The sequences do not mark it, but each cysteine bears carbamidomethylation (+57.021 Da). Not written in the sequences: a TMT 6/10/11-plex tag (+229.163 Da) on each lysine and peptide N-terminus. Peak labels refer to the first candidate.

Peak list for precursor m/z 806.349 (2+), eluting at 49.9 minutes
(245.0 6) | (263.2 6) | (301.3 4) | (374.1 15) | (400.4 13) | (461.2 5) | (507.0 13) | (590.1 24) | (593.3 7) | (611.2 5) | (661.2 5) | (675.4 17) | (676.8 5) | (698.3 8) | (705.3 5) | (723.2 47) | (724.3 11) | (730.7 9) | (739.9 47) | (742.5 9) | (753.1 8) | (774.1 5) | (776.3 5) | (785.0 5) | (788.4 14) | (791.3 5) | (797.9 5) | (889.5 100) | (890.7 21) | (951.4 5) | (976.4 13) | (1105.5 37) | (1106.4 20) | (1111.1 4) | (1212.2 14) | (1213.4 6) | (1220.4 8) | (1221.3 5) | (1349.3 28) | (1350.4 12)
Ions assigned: 263.2 is y2 +ED; 507.0 is y4 +DE; 723.2 is y6 +SE; 951.4 is y8 +DI; 1111.1 is y9 +C; 1212.2 is y10 +T; 301.3 is b1 +A; 400.4 is b2 +V; 661.2 is b4 +TC; 776.3 is b5 +D; 889.5 is b6 +I; 976.4 is b7 +S; 1105.5 is b8 +E; 1220.4 is b9 +D; 1349.3 is b10 +E; 245.0 is y2-H2O; 374.1 is y3-H2O; 705.3 is y6-H2O; 724.3 is y6 M+1; 890.7 is b6 M+1; 1106.4 is b8 M+1; 1221.3 is b9 M+1; 1350.4 is b10 M+1
Plausible peptides:
  AVTCDISEDEED - very strong, 99%
PTMs: only the fixed ones; Calculated monoisotopic mass: 1610.6821 Da; Protein's organism: Mus musculus

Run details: Organisms in this study: Homo sapiens and Mus musculus. Recorded for this sample: material: hippocampus; tmt channels: Ubqln2 knockout and wild type littermates mixed; method: TMT10-plex SPS-MS3, Orbitrap Fusion; fraction: 4. Peptides were generated by digestion with trypsin. The fragments were produced by CID. Fragments were measured at unit resolution, so match them within 0.5 m/z.